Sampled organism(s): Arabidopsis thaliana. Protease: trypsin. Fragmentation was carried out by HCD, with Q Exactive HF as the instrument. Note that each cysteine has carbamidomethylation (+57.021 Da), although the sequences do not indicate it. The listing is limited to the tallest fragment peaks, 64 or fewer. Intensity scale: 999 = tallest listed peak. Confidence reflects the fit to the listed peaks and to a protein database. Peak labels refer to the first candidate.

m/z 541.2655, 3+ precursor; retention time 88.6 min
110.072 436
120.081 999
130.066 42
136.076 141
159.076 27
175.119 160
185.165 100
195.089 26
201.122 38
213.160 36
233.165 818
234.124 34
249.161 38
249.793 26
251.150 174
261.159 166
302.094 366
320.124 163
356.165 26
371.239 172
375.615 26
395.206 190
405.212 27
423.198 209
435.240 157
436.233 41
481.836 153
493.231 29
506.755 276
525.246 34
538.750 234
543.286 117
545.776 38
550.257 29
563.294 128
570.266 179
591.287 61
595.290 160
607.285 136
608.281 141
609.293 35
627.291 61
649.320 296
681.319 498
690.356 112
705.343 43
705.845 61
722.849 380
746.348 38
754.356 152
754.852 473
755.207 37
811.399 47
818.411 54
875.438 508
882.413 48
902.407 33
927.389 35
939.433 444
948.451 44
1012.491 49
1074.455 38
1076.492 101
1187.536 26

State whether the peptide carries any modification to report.
Yes, list oxidation on M13.

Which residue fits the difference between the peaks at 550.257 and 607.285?
The spacing of 57.028 matches glycine (G), whose residue mass is 57.021.

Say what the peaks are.
110.07 imm. H, 120.08 imm. F, 175.12 y1+, 195.09 internal HG, 233.17 a2+, 251.15 internal LH, 261.16 b2+, 320.12 internal FGD, 371.24 y3-CH4SO+, 423.20 internal GDLH, 435.24 y3+, 436.23 internal LHGQ, 538.75 y9++, 543.29 y5-CH4SO+, 550.26 y4+, 563.29 y10-CH4SO++, 595.29 y10++, 607.29 y5+, 649.32 y12-CH4SO++, 681.32 y12++, 690.36 y6-CH4SO+, 722.85 y13-CH4SO++, 754.36 y6+, 754.85 y13++, 818.41 y7-CH4SO+, 875.44 y8-CH4SO+, 882.41 y7+, 939.43 y8+, 1012.49 y9-CH4SO+, 1076.49 y9+, 1187.54 b11+

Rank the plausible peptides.
IFGDLHGQFGDLM(ox)R, probability 99%

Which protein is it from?
Serine/threonine-protein phosphatase BSL2 (BSL2, Q9SJF0), residues 717 to 730 (not unique: other genes encoding it, 6).

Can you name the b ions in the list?
b2 and b11.

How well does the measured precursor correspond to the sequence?
Error in ppm: +1.7 (calculated m/z 541.2646).

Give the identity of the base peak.
m/z: 120.081 | Ion: imm. F | Description: the immonium ion of phenylalanine